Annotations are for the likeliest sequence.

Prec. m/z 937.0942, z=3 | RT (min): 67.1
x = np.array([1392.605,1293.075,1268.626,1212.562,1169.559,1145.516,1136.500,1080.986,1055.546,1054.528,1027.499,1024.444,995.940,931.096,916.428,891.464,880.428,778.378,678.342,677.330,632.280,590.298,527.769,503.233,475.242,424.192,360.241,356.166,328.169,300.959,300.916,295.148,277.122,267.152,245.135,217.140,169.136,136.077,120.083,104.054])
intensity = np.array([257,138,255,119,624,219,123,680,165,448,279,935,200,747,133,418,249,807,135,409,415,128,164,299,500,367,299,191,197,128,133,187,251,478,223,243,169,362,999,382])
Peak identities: 104.054 M immonium | 120.083 F immonium | 136.077 Y immonium | 267.152 internal FF-CO | 277.122 internal FE | 295.148 internal FF | 356.166 b3-NH3 | 360.241 y3 | 424.192 internal FFE | 503.233 b4-NH3 | 527.769 y9^2 | 590.298 y5 | 632.280 b5-NH3 | 677.330 y6 | 778.378 y7 | 891.464 y8 | 916.428 b8-H2O | 931.096 prec-H2O^3 | 995.940 y17^2 | 1024.444 y18^2 | 1054.528 y9 | 1080.986 y19^2 | 1136.500 y20-H2O^2 | 1145.516 y20^2 | 1169.559 y10 | 1268.626 y11 | 1392.605 b12-H2O
Proposed peptides:
#1 QPFFELGDMTDEMVDYLTSDDGRK: near certain, 99%
Chemical formula: C121H181N29O44S2 | Backbone bonds with an ion: 12 of 23 | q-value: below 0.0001 | Observed mass: 2808.261 Da | Residues the ladder does not order: Q1-F4, D8-M13, G22-K24

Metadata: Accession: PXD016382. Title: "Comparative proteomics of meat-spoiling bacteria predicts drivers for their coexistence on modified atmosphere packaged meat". Sample details: material: bacterial cells; medium: meat simulation medium; time: exponential growth phase. The sample was digested using trypsin. The mass spectrometer used was Q Exactive HF-X, with HCD as the fragmentation method.